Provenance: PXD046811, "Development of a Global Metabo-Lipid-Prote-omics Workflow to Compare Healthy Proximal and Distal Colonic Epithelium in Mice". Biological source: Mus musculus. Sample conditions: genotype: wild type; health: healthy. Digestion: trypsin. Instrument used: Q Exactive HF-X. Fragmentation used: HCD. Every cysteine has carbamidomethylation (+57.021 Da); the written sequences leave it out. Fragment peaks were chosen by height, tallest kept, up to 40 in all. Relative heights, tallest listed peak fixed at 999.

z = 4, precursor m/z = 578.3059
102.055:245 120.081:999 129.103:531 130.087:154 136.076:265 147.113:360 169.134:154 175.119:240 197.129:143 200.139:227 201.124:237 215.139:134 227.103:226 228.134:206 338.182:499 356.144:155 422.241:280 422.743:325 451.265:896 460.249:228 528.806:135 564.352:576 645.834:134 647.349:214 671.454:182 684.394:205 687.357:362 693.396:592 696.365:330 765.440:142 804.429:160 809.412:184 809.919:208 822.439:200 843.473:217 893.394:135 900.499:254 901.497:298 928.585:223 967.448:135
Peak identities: 175.119 [y1 +R]; 338.182 [y2 +Y]; 451.265 [y3 +L]; 564.352 [y4 +L]; 693.396 [y5 +E]; 822.439 [y6 +E]; 460.249 [y7^2 +P]; 893.394 [b7]; 645.834 [b11^2]; 696.365 [b12^2 +T]; 809.412 [b14^2 +PE]; 804.429 [y6-H2O]; 687.357 [b12-H2O^2]; 197.129 [LT-H2O internal]; 215.139 [LT internal]; 227.103 [PE internal]; 356.144 [PEE internal]; 102.055 [immonium E]; 136.076 [immonium Y]; 809.919 [b14^2 13C]
Candidate sequences:
1. TYRLDEDGKVLTPEELLYR [secure, 99%]
Modified residues: none | Mass error: +1.8 ppm | Share of listed intensity explained: 52% | Bonds covered: 9 of 18 | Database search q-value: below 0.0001 | Species: Mus musculus | Precursor neutral mass: 2309.194 Da | Stretches of unproven order: T1-D7, G8-L11